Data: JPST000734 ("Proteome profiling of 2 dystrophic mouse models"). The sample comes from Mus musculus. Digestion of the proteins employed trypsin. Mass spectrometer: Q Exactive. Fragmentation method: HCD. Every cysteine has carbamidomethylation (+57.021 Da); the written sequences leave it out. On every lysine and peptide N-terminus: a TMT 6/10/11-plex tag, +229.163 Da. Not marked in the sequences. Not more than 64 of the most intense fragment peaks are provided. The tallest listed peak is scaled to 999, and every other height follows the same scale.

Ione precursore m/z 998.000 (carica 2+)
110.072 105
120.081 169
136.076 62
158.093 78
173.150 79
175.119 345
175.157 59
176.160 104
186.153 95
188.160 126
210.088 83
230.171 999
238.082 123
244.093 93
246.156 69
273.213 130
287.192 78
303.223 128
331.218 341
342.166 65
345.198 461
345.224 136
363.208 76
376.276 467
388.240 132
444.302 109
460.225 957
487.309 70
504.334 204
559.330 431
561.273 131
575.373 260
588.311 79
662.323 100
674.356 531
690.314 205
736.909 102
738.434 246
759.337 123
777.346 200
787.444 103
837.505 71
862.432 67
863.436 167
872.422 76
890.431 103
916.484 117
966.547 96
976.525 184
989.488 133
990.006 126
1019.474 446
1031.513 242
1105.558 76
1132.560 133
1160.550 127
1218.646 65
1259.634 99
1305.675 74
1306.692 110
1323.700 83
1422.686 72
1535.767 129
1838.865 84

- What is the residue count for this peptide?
  Residue count: 15.

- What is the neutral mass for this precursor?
  In daltons, 1993.985, from (m/z − 1.00728) × 2.

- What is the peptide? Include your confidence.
  DDTESLEIFQNEVAR
Probability: 0.99

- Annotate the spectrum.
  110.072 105 [unknown]
120.081 169 [imm(F)]
136.076 62 [unknown]
158.093 78 [y1-NH3]
173.150 79 [unknown]
175.119 345 [y1]
175.157 59 [unknown]
176.160 104 [unknown]
186.153 95 [unknown]
188.160 126 [unknown]
210.088 83 [unknown]
230.171 999 [tag ion]
238.082 123 [unknown]
244.093 93 [int. NE]
246.156 69 [y2]
273.213 130 [unknown]
287.192 78 [unknown]
303.223 128 [unknown]
331.218 341 [unknown]
342.166 65 [unknown]
345.198 461 [b1]
345.224 136 [y3]
363.208 76 [unknown]
376.276 467 [unknown]
388.240 132 [unknown]
444.302 109 [unknown]
460.225 957 [b2]
487.309 70 [unknown]
504.334 204 [unknown]
559.330 431 [unknown]
561.273 131 [b3]
575.373 260 [unknown]
588.311 79 [y5]
662.323 100 [a4]
674.356 531 [unknown]
690.314 205 [b4]
736.909 102 [unknown]
738.434 246 [unknown]
759.337 123 [b5-H2O]
777.346 200 [b5]
787.444 103 [unknown]
837.505 71 [unknown]
862.432 67 [a6]
863.436 167 [y7]
872.422 76 [b6-H2O]
890.431 103 [b6]
916.484 117 [unknown]
966.547 96 [unknown]
976.525 184 [y8]
989.488 133 [prec-NH3++]
990.006 126 [unknown]
1019.474 446 [b7]
1031.513 242 [unknown]
1105.558 76 [y9]
1132.560 133 [b8]
1160.550 127 [unknown]
1218.646 65 [y10]
1259.634 99 [unknown]
1305.675 74 [y11]
1306.692 110 [unknown]
1323.700 83 [unknown]
1422.686 72 [unknown]
1535.767 129 [y13]
1838.865 84 [unknown]